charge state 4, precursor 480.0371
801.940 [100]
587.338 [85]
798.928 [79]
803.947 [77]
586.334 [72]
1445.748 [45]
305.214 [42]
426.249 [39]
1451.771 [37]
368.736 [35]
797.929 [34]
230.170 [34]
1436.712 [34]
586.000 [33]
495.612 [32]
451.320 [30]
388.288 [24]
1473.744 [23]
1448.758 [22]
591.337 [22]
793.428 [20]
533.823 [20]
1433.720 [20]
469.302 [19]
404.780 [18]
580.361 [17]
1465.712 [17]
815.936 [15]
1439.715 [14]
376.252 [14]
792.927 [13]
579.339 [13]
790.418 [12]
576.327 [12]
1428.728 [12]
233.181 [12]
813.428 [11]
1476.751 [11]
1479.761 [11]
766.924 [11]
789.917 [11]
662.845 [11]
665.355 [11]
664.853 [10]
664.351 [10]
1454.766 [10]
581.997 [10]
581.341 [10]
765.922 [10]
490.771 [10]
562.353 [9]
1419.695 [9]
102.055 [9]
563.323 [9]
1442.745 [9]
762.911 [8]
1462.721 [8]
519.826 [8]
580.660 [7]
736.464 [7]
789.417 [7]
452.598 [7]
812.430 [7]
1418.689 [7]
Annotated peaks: {"451.320": "y1", "580.361": "y2", "736.464": "y3", "368.736": "y3^2+", "426.249": "y4^2+", "490.771": "y5^2+", "376.252": "b1", "404.780": "b2^2+", "469.302": "b3^2+", "533.823": "b4^2+", "591.337": "b5^2+", "562.353": "y2-H2O", "102.055": "imm(E)", "305.214": "cleaved tag"}
Putative IDs:
  (tmtpro)-AK(tmtpro)EEDREK(tmtpro): secure, 99%
Mods: a TMTpro tag on the N-terminus, a TMTpro tag on K2 and a TMTpro tag on K8
Chemical formula: C64[13C]21H144N16[15N]6O26
Share of listed intensity explained: 21%
Protein match: Calpastatin (CAST, P20810)
Organism: Homo sapiens
Precursor neutral mass: 1916.119 Da
Order not fixed by the main ion series: none

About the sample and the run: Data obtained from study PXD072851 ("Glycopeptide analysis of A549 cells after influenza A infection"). Cells lysed in strong lysis buffer, trypsin digestion, TMT labelling, glycopeptide enrichment with phenylboronic acid beads (glyco proteome), off-line pre-fractionation, nano-LC-MS/MS on Orbitrap (Q Exactive Plus / Exploris 480). Sample details: organism: Homo sapiens; influenza A virus; strain: A549; material: cells; fraction: F14. Proteolytic enzyme: trypsin. Fragmentation method: HCD.